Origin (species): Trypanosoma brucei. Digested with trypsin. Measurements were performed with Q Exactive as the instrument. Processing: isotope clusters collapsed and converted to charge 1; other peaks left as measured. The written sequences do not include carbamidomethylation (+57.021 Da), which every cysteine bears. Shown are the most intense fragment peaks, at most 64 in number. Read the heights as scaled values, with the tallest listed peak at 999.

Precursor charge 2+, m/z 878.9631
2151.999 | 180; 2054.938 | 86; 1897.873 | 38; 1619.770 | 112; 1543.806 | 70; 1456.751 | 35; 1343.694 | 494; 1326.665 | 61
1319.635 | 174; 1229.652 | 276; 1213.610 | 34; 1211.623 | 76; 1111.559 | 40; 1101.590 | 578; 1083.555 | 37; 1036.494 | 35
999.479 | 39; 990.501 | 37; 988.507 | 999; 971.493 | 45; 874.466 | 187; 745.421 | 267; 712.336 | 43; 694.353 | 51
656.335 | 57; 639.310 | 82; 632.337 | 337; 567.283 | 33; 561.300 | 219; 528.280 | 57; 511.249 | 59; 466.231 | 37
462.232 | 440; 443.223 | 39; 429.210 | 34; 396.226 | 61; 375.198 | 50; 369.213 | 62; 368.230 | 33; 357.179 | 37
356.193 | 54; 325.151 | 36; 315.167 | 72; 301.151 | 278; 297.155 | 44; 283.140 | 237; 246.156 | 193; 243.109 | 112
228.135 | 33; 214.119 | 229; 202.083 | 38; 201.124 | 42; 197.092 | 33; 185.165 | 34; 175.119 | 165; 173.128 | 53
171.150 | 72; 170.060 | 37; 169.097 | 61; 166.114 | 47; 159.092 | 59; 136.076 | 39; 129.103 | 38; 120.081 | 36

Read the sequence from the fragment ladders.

A precursor at m/z 878.9631 with charge 2+ means a neutral mass of 1755.912 Da.

Reading the y ions from the C-terminus, with water plus a proton (19.018) as the start:
y1 175.119: +156.101 = R
y2 246.156: +71.037 = A
y3 375.198: +129.042 = E
y4 462.232: +87.034 = S
y5 561.300: +99.068 = V
y6 632.337: +71.037 = A
y7 745.421: +113.084 = L/I
y8 874.466: +129.045 = E
y9 988.507: +114.041 = N
y10 1101.590: +113.083 = L/I
y11 1229.652: +128.062 = Q
y12 1343.694: +114.042 = N
y14 1543.806: +200.112 = a gap consistent with L/I + S, or T + V
The whole peptide (MH+) lies 213.11 above the last y ion, matching a gap consistent with G + R, or N + V

Take a proton (1.007) as the start and read the b series from the N-terminus:
b2 214.119: +213.112 = a gap consistent with G + R, or N + V
b3 301.151: +87.032 = S
b5 528.280: +227.129 = a gap consistent with A + R, or L/I + N, or Q + V
b6 656.335: +128.055 = Q

Across the two ladders, b 301.151 to the complement of y 1343.694: 113.08 = L/I

So far the sequence reads [213.112 Da]SLNQLNELAVSEAR, with masses in place of the unread parts. Read L as L or I.

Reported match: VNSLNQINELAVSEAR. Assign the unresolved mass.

213.112 = VN (calculated 213.111)
Total: 1755.912 Da calculated, 1755.912 Da from the precursor.

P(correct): 0.99
Identified fragments:
- internal-SL-CO, 173.13
- y1, 175.12
- b2-NH3, 197.09
- internal-SL, 201.12
- internal-NS, 202.08
- b2, 214.12
- internal-LN, 228.14
- internal-NQ, 243.11
- y2, 246.16
- b3-H2O, 283.14
- internal-NSL-H2O, 297.16
- b3, 301.15
- internal-NSL, 315.17
- internal-LNQ, 356.19
- internal-INE, 357.18
- y3, 375.20
- b4-H2O, 396.23
- internal-NSLN, 429.21
- internal-SLNQ, 443.22
- y4, 462.23
- b5-NH3, 511.25
- b5, 528.28
- y5, 561.30
- y6, 632.34
- b6-NH3, 639.31
- b6, 656.34
- y7, 745.42
- y8, 874.47
- y9, 988.51
- y10, 1101.59
- y11, 1229.65
- y12-NH3, 1326.67
- y12, 1343.69
- y14, 1543.81